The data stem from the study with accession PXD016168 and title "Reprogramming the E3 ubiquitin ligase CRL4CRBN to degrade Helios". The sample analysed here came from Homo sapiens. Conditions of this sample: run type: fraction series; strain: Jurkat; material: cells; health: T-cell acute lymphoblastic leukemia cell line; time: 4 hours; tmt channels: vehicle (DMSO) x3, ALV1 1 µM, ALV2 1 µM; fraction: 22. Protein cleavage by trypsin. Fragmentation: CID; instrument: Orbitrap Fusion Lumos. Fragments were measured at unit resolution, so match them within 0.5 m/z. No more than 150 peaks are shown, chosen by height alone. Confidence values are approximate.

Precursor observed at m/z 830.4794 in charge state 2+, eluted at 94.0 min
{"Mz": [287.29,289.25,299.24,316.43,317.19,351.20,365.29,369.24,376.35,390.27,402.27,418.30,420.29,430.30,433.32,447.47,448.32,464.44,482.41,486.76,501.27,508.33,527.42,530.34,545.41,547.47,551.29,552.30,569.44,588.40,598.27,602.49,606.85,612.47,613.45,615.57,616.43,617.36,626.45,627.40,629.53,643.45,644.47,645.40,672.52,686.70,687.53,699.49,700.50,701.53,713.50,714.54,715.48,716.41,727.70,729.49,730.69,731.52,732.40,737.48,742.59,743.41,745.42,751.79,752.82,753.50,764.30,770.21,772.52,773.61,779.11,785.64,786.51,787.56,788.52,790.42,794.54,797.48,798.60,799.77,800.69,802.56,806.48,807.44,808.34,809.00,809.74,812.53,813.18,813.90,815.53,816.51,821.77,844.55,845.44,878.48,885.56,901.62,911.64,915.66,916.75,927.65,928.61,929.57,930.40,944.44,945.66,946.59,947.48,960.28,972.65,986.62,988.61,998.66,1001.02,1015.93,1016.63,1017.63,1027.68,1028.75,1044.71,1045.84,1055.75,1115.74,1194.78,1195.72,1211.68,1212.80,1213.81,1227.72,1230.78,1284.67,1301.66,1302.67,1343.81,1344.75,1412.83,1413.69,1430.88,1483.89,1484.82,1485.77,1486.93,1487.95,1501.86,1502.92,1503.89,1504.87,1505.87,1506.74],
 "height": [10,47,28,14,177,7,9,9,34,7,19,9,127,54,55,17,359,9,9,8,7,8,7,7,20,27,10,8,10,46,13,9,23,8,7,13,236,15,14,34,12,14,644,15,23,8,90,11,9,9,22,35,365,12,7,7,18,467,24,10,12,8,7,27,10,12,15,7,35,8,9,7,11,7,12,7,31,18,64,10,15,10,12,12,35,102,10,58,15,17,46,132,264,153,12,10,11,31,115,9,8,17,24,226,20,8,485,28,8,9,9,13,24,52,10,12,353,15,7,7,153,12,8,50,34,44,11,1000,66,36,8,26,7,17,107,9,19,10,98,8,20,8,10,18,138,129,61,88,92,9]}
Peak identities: 289.25 -> a1 | 317.19 -> b1 | 376.35 -> y1 | 420.29 -> a2 | 430.30 -> b2-H2O | 433.32 -> y2 | 448.32 -> b2 | 547.47 -> y3 | 588.40 -> a4 | 606.85 -> y10++ | 616.43 -> b4 | 617.36 -> b4 isotope | 627.40 -> y4-NH3 | 644.47 -> y4 | 645.40 -> y4 isotope | 672.52 -> y11++ | 687.53 -> a5 | 713.50 -> y5-H2O | 714.54 -> y5-NH3 | 715.48 -> b5 | 716.41 -> b5 isotope | 731.52 -> y5 | 732.40 -> y5 isotope | 798.60 -> b6-H2O | 799.77 -> b6-H2O isotope | 816.51 -> b6 | 821.77 -> p-H2O++ | 844.55 -> y6 | 845.44 -> y6 isotope | 901.62 -> a7 | 911.64 -> b7-H2O | 928.61 -> y7-NH3 | 929.57 -> b7 | 930.40 -> b7 isotope | 945.66 -> y7 | 946.59 -> y7 isotope | 988.61 -> a8 | 998.66 -> b8-H2O | 1016.63 -> b8 | 1017.63 -> b8 isotope | 1044.71 -> y8 | 1045.84 -> y8 isotope | 1115.74 -> y9 | 1194.78 -> y10-H2O | 1195.72 -> y10-NH3 | 1212.80 -> y10 | 1213.81 -> y10 isotope | 1227.72 -> b10 | 1284.67 -> b11 | 1343.81 -> y11 | 1344.75 -> y11 isotope
Rank 1: (+229.16)-SMPAVTLSPNGK(+229.16) (prob. 99%)
Modifications: a TMT 6/10/11-plex tag on the N-terminus and a TMT 6/10/11-plex tag on K12
Chemical formula: C67[13C]8H128N16[15N]2O21S
Calculated mass: 1658.9431 Da
Precursor error: +0.7 ppm
Intensity explained: 78%
Bond coverage: 11 of 11
Observed mass: 1658.944 Da
Peptide ends: one end was not made by the enzyme
Residues the ladder does not order: none